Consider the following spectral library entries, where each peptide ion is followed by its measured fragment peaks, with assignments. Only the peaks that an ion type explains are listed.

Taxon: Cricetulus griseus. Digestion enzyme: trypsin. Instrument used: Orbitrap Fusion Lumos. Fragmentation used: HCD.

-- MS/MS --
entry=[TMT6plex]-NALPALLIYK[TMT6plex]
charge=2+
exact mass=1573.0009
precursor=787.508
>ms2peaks
136.08 -- 3 imm(Y); 169.10 -- 8 int. PA; 227.18 -- 4 int. LL; 230.17 -- 65 tag ion; 282.18 -- 22 int. ALP
316.22 -- 9 a1; 344.21 -- 37 b1; 376.28 -- 31 y1; 387.26 -- 30 a2; 395.27 -- 21 int. LPAL
415.25 -- 100 b2; 500.34 -- 24 a3; 508.35 -- 5 int. PALLI; 528.33 -- 79 b3; 539.34 -- 42 y2
625.39 -- 4 b4; 652.42 -- 30 y3; 668.43 -- 3 a5; 696.42 -- 26 b5; 765.51 -- 15 y4
778.99 -- 4 parent-NH3²⁺; 781.51 -- 6 a6; 809.51 -- 27 b6; 878.59 -- 12 y5; 922.59 -- 19 b7
949.63 -- 5 y6; 1035.68 -- 10 b8; 1046.68 -- 58 y7; 1159.77 -- 4 y8; 1230.80 -- 4 y9
Posterior probability: 0.99

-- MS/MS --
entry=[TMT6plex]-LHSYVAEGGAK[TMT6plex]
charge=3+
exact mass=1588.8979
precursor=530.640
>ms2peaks
136.08 -- 56 imm(Y); 171.11 -- 3 int. VA; 173.09 -- 6 int. AE-CO; 201.09 -- 6 int. AE; 223.11 -- 8 int. SY-CO
230.17 -- 44 tag ion; 240.66 -- 35 b2²⁺; 251.10 -- 4 int. SY; 258.11 -- 3 int. AEG; 275.17 -- 43 b3-H2O²⁺
284.18 -- 61 b3²⁺; 315.26 -- 7 a1; 343.26 -- 21 b1; 356.70 -- 31 b4-H2O²⁺; 365.71 -- 45 b4²⁺
376.28 -- 53 y1; 415.24 -- 16 b5²⁺; 447.31 -- 21 y2; 450.76 -- 5 b6²⁺; 452.32 -- 7 a2
480.31 -- 43 b2; 504.34 -- 32 y3; 539.35 -- 8 a3; 549.34 -- 40 b3-H2O; 561.36 -- 100 y4
567.35 -- 79 b3; 672.39 -- 15 y5-H2O; 690.40 -- 41 y5; 702.41 -- 17 a4; 712.40 -- 15 b4-H2O
730.41 -- 46 b4; 761.44 -- 51 y6; 801.48 -- 5 a5; 829.48 -- 14 b5; 860.50 -- 8 y7
900.51 -- 6 b6
Posterior probability: 0.99